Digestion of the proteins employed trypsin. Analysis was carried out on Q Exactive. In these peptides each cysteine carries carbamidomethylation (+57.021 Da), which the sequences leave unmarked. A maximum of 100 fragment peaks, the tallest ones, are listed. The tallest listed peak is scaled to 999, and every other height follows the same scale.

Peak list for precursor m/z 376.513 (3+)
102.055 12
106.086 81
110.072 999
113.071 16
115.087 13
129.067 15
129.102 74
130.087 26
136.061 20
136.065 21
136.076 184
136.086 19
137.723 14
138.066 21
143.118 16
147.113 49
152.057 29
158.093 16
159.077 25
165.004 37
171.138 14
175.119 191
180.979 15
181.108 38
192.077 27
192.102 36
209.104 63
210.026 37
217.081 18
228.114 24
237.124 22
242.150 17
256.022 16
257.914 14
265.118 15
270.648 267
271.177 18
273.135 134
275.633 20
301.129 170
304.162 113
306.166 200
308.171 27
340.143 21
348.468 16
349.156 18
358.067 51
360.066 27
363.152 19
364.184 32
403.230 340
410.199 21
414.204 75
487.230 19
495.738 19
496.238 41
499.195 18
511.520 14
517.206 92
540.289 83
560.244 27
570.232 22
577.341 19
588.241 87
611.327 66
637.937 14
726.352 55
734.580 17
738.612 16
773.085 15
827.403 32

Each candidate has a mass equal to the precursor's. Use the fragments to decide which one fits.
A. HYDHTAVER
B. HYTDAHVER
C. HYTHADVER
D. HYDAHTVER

B; HYTDAHVER. Matched fragment ions of the b and y series: 8 for A, 15 for B, 9 for C and 8 for D.

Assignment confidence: 99%
Peak identities: y1 175.119, y2 304.162, y3 403.230, y4 540.289, y4++ 270.648, y5 611.327, y5++ 306.166, y6 726.352, y7 827.403, y7++ 414.204, y8++ 495.738, b2 301.129, b4 517.206, b5 588.241, b6++ 363.152, y1-NH3 158.093, b4-H2O 499.195, b5-H2O 570.232, a2 273.135, a5 560.244, internal AH-CO 181.108, internal AH 209.104, internal TD 217.081, internal YT-CO 237.124, internal YT 265.118, internal AHV 308.171, imm. E 102.055, imm. H 110.072, imm. Y 136.076